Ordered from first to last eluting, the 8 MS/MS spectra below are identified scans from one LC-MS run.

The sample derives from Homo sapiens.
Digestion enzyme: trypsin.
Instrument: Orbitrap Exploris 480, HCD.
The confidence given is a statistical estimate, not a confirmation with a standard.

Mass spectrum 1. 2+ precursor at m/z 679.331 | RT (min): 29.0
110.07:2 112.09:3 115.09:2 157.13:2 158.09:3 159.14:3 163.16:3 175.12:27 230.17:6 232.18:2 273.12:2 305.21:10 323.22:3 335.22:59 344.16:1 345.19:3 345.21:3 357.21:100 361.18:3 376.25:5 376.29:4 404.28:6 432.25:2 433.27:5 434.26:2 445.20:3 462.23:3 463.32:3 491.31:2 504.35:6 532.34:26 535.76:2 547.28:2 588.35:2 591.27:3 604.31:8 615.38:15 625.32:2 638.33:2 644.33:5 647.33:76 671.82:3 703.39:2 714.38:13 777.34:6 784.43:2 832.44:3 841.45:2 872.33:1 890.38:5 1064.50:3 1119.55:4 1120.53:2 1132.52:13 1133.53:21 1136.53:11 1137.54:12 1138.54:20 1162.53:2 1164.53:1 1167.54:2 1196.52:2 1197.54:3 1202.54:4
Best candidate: (tmtpro)-VSM(ox)EETADR - 0.90
Labelled peaks:
647.33  precursor-CH4SO^2+
175.12  y1
305.21  intact tag
404.28  b1
890.38  y8-CH4SO
1119.55  b8-CH4SO
376.29  a1
462.23  y4
158.09  y1-NH3
463.32  a2
591.27  y5
361.18  y3
445.20  y4-NH3
832.44  b5-CH4SO
112.09  imm(R-NH3)
703.39  b4-CH4SO
491.31  b2
273.12  y2-NH3
344.16  y3-NH3

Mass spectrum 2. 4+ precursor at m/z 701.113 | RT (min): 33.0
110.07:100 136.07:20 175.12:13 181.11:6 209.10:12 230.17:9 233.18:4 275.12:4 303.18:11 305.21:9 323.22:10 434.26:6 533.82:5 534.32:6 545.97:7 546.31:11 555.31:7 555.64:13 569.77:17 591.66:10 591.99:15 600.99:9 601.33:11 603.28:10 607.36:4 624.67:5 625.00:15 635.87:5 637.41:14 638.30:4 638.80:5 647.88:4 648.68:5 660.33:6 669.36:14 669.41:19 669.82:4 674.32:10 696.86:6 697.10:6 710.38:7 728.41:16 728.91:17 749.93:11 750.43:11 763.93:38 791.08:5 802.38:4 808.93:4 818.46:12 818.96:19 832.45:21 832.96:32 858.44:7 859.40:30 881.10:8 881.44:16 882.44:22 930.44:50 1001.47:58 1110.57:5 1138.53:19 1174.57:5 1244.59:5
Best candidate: (tmtpro)-EAEK(tmtpro)FGQGAHHAAGQAGNEAGR - 0.99
Labelled peaks:
110.07  imm(H)
1001.47  y11
930.44  y10
763.93  b9^2+
832.96  b10^2+ 13C
859.40  y9
832.45  b10^2+
1138.53  y12
569.77  y12^2+
728.91  b8^2+ 13C
728.41  b8^2+
175.12  y1
555.64  b10^3+ 13C
209.10  int AH
601.33  b11^3+ 13C
303.18  y3
674.32  y7
603.28  y6
600.99  b11^3+
305.21  intact tag
555.31  b10^3+
181.11  int AH-CO
434.26  b1
534.32  b4^2+ 13C
696.86  precursor-NH3^4+
533.82  b4^2+
624.67  b12^3+
638.80  y13^2+ 13C
635.87  b6^2+
607.36  b5^2+
638.30  y13^2+
802.38  y8
275.12  int HH

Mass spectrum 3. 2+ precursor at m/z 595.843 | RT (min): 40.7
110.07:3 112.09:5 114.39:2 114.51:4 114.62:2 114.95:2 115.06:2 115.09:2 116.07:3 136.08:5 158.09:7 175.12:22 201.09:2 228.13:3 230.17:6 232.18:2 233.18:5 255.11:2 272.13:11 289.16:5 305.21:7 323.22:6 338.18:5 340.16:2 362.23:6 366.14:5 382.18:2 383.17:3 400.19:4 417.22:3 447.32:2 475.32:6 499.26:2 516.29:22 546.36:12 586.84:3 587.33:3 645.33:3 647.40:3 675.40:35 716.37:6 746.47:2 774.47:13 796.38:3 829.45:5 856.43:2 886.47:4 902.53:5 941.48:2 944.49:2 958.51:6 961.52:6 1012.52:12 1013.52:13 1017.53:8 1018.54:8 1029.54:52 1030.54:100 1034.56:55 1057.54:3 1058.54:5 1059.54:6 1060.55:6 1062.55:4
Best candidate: (tmtpro)-GLAEVQNR - 0.99
Labelled peaks:
675.40  b4
516.29  y4
175.12  y1
774.47  b5
546.36  b3
272.13  y2-NH3
158.09  y1-NH3
305.21  intact tag
475.32  b2
362.23  b1
716.37  y6
902.53  b6
829.45  y7
112.09  imm(R-NH3)
289.16  y2
400.19  y3-NH3
647.40  a4
587.33  precursor-NH3^2+
586.84  precursor-H2O^2+
645.33  y5
417.22  y3
499.26  y4-NH3
447.32  a2
746.47  a5

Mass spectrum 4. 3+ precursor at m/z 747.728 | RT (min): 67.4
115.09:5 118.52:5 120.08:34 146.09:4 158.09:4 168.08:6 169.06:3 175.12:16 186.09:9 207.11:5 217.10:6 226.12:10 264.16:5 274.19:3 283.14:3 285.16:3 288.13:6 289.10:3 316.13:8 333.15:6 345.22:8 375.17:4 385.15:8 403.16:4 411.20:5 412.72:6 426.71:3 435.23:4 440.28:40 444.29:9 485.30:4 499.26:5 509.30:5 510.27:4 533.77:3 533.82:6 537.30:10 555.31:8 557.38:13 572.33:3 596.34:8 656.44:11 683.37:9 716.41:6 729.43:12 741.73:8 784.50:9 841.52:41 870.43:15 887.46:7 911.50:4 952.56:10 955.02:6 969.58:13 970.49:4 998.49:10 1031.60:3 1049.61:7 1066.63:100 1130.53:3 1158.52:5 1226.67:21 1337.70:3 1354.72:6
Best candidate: (tmtpro)-QGFSYQC(cam)PQGQVIVAVR - 0.99
Labelled peaks:
1066.63  y10
841.52  y8
120.08  imm(F)
1226.67  y11
175.12  y1
870.43  b5-NH3
969.58  y9
557.38  y5
656.44  y6
998.49  b6-NH3
226.12  int PQ
952.56  y9-NH3
444.29  y4
784.50  y7
186.09  int QG
741.73  precursor-H2O^3+
345.22  y3
1049.61  y10-NH3
887.46  b5
1354.72  y12
533.82  y10^2+
1158.52  b7-NH3
411.20  int PQGQ
510.27  int PQGQV
158.09  y1-NH3
1337.70  y12-NH3
283.14  int PQG
285.16  int GQV
289.10  int QC(cam)
274.19  y2

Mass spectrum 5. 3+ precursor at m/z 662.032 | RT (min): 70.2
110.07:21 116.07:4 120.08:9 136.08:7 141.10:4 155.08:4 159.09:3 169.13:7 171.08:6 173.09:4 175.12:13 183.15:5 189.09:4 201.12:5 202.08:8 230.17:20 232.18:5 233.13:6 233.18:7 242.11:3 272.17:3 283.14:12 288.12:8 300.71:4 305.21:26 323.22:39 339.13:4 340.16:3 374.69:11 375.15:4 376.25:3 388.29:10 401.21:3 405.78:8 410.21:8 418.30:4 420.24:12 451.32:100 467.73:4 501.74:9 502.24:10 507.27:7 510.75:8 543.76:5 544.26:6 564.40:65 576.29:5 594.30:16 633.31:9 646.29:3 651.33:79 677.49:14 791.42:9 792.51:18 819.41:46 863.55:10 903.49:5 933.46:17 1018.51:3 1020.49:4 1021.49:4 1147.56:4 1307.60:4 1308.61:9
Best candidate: (tmtpro)-DSSGPANSTADLLK(tmtpro) - 0.99
Labelled peaks:
451.32  y1
651.33  b4
564.40  y2
819.41  b6
305.21  intact tag
792.51  y4
933.46  b7
594.30  b3
677.49  y3
283.14  int PAN
420.24  b1
863.55  y5
791.42  a6
633.31  b4-H2O
288.12  int TAD
202.08  int NS
507.27  b2
171.08  int ST-H2O
576.29  b3-H2O
1307.60  b11
1021.49  b8 13C
189.09  int ST
155.08  int GP
1020.49  b8
375.15  int STAD
173.09  int TA
401.21  int TADL
340.16  int GPAN
242.11  int SGP

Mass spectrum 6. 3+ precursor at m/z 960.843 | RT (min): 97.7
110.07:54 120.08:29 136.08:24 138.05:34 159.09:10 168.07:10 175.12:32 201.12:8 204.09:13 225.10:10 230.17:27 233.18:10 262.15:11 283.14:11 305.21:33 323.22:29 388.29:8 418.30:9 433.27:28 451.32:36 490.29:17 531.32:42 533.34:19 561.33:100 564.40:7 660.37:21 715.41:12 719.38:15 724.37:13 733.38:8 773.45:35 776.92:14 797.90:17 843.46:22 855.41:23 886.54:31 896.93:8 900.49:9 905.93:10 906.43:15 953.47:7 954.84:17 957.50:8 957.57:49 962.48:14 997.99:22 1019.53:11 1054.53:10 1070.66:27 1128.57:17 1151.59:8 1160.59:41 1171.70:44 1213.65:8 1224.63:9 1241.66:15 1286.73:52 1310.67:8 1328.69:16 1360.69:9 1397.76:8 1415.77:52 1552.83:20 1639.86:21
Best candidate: (tmtpro)-QGAPGQGGGGGLSHEDTLALLEGLVSR - 0.99
Labelled peaks:
561.33  b3
110.07  imm(H)
1286.73  y12
1415.77  y13
957.57  y9
1171.70  y11
531.32  y5
1160.59  y24^2+
773.45  y7
305.21  intact tag
175.12  y1
886.54  y8
433.27  b1
1070.66  y10
855.41  b16^2+
997.99  b19^2+
843.46  b6
660.37  y6
1639.86  y15
1552.83  y14
533.34  a3
1128.57  b11
797.90  b15^2+
490.29  b2
954.84  precursor-H2O^3+
1328.69  b13
1241.66  b12
906.43  b17^2+ 13C
776.92  y14^2+
962.48  b18^2+
724.37  b14-H2O^2+
715.41  b5
262.15  y2
1019.53  y21^2+
283.14  int PGQ
225.10  int SH
905.93  b17^2+
1054.53  b20^2+
1224.63  y26^2+
900.49  b7
1310.67  b13-H2O
1397.76  y13-H2O
1213.65  a12
733.38  b14^2+
896.93  b17-H2O^2+
1151.59  y24-H2O^2+
957.50  b8
201.12  int LS
953.47  b18-H2O^2+

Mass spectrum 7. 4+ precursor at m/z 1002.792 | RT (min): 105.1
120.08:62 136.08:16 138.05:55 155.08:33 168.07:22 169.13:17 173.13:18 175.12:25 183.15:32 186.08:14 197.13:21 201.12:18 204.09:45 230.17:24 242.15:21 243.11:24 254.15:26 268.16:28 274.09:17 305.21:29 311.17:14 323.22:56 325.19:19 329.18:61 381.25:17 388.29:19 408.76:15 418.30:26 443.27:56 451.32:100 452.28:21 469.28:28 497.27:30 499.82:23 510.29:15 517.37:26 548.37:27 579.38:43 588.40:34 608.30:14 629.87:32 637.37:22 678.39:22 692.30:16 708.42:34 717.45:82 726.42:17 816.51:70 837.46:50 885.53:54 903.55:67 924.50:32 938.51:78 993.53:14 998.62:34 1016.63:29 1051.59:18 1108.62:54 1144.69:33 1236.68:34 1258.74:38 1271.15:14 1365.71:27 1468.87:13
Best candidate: (tmtpro)-LVAEVSLQNPLPVALEGC(cam)TFTVEGAGLTEEQK(tmtpro) - 0.99
Labelled peaks:
451.32  y1
717.45  b4
938.51  y5
816.51  b5
903.55  b6
120.08  imm(F)
329.18  int SLQ
885.53  b6-H2O
1108.62  y7
837.46  y4
579.38  y2
1258.74  b9
588.40  b3
998.62  b7-H2O
708.42  y3
1236.68  y9
1144.69  b8
1016.63  b7
305.21  intact tag
268.16  int PVA
1365.71  y10
418.30  b1
517.37  b2
243.11  int QN
242.15  int LQ
197.13  int PV
325.19  int NPL
201.12  int SL
1051.59  y6
173.13  int SL-CO
169.13  int PV-CO
381.25  int LPVA
510.29  int PVALE
311.17  int SLQ-H2O
1468.87  b11

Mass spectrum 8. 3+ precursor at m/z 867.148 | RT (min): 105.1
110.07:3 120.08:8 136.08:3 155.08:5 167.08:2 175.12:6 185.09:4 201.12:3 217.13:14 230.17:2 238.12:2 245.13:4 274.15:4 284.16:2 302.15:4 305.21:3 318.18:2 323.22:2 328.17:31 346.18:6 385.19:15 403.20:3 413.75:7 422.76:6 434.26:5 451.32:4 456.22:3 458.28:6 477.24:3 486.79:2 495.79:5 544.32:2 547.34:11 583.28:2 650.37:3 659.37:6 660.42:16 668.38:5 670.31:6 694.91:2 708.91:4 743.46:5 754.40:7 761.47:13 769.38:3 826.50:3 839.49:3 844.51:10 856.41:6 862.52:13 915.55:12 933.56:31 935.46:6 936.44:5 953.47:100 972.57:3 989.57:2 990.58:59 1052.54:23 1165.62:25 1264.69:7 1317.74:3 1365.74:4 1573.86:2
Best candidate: (tmtpro)-EILTTAGPFTVLVPSVSSFSSR - 0.99
Labelled peaks:
953.47  y9
990.58  b7
328.17  int PFT-H2O
933.56  b6
1165.62  y11
1052.54  y10
660.42  b3
217.13  int PF-CO
862.52  b5
761.47  b4
915.55  b6-H2O
547.34  b2
844.51  b5-H2O
120.08  imm(F)
1264.69  y12
346.18  int PFT
670.31  y6
175.12  y1
935.46  y9-H2O
856.41  y8
434.26  b1
936.44  y9-NH3
155.08  int GP
743.46  b4-H2O
245.13  int PF
1365.74  y13
185.09  int PS
302.15  int GPF
972.57  b7-H2O
403.20  int GPFT
1317.74  b10-H2O
477.24  y9^2+
769.38  y7
201.12  int TV
305.21  intact tag
167.08  int PS-H2O
583.28  y5
284.16  int VPS